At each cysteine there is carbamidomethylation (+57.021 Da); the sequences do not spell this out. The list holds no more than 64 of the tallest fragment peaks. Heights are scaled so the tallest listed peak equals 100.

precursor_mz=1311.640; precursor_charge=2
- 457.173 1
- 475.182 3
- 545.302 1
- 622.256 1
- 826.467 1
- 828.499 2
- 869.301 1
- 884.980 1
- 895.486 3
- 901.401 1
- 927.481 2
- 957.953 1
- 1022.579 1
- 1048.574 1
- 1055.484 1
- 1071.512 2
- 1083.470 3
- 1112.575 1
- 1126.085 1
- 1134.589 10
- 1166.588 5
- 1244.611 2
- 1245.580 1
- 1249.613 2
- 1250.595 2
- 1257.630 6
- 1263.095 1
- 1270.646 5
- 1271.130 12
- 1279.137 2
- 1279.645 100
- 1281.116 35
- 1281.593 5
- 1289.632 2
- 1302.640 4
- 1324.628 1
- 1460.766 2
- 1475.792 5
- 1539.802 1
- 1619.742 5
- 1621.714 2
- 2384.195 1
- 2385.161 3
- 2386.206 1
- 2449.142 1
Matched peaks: 545.30 -> y4, 828.50 -> y7, 1112.58 -> y9, 1539.80 -> y13, 927.48 -> y16²⁺, 1166.59 -> y20²⁺, 1083.47 -> b9, 1281.59 -> b11, 1475.79 -> y13-CH4SO, 895.49 -> y16-CH4SO²⁺, 1134.59 -> y20-CH4SO²⁺, 475.18 -> b4-H2O, 622.26 -> b5-H2O, 1302.64 -> precursor-H2O²⁺
Possible identities:
- (fo)-FDTTFESARPTQTHM(ox)ALVQLER [less likely, 35%]
Precursor neutral mass: 2621.265 Da

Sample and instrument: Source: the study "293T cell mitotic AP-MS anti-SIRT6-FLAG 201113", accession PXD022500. The sample comes from Homo sapiens. The protein sample was treated with trypsin for digestion. Instrument and fragmentation method: Q Exactive HF, HCD.